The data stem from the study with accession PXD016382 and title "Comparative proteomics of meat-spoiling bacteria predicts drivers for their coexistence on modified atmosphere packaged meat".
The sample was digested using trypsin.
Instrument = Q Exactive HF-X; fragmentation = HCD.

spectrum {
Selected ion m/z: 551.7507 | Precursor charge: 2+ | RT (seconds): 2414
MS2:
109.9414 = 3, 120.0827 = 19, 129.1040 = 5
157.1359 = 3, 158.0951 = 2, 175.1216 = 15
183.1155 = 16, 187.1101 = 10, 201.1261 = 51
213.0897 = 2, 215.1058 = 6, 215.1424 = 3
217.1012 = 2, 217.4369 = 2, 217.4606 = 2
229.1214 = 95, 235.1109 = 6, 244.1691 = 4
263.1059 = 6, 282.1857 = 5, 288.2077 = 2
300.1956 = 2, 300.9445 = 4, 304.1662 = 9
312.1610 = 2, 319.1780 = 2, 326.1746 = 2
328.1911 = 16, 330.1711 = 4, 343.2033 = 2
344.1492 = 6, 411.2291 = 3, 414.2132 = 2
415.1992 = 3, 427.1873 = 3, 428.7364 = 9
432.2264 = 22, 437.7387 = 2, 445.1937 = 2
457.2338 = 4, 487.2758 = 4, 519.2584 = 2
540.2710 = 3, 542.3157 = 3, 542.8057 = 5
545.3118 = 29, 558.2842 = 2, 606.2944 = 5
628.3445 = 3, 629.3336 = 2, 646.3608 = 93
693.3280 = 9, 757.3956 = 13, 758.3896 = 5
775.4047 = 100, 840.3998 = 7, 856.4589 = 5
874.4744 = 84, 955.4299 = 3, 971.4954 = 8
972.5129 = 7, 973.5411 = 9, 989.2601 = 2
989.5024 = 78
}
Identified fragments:
175.1216	y1 +R
319.1780	y3 +SG
519.2584	y5 +AE
606.2944	y6 +S
693.3280	y7 +S
840.3998	y8 +F
955.4299	y9 +D
263.1059	b2 +FD
158.0951	y1-NH3
235.1109	a2
120.0827	imm F
ID: FDFSSAESGR [0.90]
Molecular formula: C47H67N13O18
Calculated mass: 1101.4727 Da
Bond coverage: 7 of 9
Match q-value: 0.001